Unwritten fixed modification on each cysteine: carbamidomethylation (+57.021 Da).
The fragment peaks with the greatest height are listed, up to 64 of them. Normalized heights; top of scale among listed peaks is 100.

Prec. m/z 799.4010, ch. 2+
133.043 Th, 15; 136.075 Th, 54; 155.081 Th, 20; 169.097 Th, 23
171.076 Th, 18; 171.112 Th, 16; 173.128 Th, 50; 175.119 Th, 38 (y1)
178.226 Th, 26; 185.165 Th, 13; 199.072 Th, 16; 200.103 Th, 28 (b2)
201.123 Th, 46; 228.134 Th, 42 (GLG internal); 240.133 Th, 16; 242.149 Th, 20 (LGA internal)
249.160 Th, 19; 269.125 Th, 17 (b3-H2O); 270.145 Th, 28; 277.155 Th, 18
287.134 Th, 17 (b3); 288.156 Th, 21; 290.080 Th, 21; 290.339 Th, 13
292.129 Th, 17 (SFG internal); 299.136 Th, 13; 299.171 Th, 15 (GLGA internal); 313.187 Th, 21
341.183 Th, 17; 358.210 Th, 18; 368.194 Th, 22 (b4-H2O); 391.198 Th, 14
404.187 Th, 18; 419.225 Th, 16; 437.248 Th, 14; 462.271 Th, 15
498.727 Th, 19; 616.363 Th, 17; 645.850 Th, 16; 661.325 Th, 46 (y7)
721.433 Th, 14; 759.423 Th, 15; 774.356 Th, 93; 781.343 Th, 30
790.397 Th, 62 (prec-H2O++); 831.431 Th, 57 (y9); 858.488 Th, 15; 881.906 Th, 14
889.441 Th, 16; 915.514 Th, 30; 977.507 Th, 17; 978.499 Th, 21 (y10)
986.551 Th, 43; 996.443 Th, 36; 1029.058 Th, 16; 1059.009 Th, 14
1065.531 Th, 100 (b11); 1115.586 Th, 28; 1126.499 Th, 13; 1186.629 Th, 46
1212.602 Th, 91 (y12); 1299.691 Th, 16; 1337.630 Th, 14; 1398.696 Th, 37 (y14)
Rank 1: QASVFSFGLGAQ(+0.98)AASR
ID confidence: 85%
Runners-up: none
Modifications: deamidation on Q12
Formula: C70H108N20O23
Theoretical neutral mass: 1596.7896 Da
Explained intensity: 36%
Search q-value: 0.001
Measured neutral mass: 1596.787 Da

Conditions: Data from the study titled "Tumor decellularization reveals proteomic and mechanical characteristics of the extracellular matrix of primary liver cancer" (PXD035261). Biological source: Homo sapiens. Cleaved with trypsin. The instrument was Orbitrap Fusion Lumos, and the fragmentation method was HCD.